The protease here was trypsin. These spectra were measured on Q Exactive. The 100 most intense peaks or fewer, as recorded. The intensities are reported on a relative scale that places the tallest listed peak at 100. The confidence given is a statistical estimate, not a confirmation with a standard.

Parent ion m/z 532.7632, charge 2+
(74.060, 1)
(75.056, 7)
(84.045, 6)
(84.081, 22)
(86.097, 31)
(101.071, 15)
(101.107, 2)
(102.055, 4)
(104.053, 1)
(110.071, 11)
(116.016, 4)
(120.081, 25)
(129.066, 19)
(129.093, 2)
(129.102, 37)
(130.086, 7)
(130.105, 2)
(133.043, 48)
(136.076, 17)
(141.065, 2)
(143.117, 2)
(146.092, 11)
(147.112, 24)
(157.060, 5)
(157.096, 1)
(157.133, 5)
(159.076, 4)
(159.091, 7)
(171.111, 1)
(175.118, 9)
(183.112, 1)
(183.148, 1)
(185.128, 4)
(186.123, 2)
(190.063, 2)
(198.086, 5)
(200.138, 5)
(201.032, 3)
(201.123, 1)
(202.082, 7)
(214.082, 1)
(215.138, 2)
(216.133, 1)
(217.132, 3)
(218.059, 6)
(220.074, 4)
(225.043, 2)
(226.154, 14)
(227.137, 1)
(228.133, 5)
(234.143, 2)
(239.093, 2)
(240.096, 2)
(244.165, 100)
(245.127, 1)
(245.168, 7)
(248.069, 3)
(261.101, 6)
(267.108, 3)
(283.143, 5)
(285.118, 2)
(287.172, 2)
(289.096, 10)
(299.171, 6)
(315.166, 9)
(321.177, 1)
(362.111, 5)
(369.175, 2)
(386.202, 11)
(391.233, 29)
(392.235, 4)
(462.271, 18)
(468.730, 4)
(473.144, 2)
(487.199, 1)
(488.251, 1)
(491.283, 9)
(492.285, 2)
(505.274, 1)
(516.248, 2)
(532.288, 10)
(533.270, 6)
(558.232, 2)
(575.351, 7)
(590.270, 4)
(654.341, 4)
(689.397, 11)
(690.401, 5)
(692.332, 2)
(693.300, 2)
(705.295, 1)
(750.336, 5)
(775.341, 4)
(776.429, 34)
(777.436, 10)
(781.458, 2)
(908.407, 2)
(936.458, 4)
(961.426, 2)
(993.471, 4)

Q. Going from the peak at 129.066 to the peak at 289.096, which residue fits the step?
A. The spacing of 160.030 matches cysteine (C) with carbamidomethylation, whose residue mass is 160.031.

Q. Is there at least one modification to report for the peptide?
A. Yes, carbamidomethylation on C3.

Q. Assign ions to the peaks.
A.
y1 +K	147.11
y2 +P	244.17
y3 +F	391.23
y4 +A	462.27
y5 +I	575.35
y6 +N	689.40
y7 +S	776.43
y8 +C[Carbamidomethyl]	936.46
y8^2	468.73
y9 +G	993.47
b2 +AG	129.07
b3 +C[Carbamidomethyl]	289.10
y1-H2O	129.10
y1-NH3	130.09
y2-H2O	226.15
y2-NH3	227.14
b5-NH3	473.14
a2	101.07
a3	261.10
int(IA-CO)	157.13
int(IA)	185.13
int(GC[Carbamidomethyl]-CO)	190.06
int(NI-CO)	200.14
int(SN)	202.08
int(FP-CO)	217.13
int(GC[Carbamidomethyl])	218.06
int(C[Carbamidomethyl]S-CO)	220.07
int(NI)	228.13
int(FP)	245.13
int(C[Carbamidomethyl]S)	248.07
int(NIA)	299.17
int(SNI)	315.17
int(C[Carbamidomethyl]SN)	362.11
int(SNIA)	386.20
immonium K-NH3	84.08
immonium L/I	86.10
immonium K	101.11
immonium F	120.08
immonium C(cam)	133.04
y1-H2O iso1	130.11
y2 iso1	245.17
y3 iso1	392.24
y6 iso1	690.40
y7 iso1	777.44

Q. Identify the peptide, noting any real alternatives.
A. AGC[Carbamidomethyl]SNIAFPK, probability 0.99

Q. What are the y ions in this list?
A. y1, y2, y3, y4, y5, y6, y7, y8 and y9.

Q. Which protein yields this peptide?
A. Sodium/glucose cotransporter 4 (MEDL_7989, A0A8S3QBX6), residues 151 to 160.

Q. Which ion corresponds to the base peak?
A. The peak at m/z 244.165 is the ion y2, which here means the last 2 residues (PK), charge 1+.

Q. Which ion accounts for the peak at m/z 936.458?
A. m/z 936.458 corresponds to y8, i.e. the last 8 residues (CSNIAFPK), charge 1+.